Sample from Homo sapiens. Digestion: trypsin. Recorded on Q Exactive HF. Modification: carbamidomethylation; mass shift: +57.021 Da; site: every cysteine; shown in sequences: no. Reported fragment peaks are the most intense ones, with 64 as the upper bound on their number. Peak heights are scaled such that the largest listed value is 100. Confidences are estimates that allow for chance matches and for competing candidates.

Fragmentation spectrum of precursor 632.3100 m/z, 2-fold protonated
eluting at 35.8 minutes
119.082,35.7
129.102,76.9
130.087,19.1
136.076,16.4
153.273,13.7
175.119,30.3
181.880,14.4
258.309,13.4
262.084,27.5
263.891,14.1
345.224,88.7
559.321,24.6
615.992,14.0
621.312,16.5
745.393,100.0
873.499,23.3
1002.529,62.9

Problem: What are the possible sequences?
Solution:
- TCEKWVDGIR: high

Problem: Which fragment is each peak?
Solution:
m/z 175.119: y1+
m/z 345.224: y3+
m/z 559.321: y5+
m/z 745.393: y6+
m/z 873.499: y7+
m/z 1002.529: y8+
m/z 262.084: b2+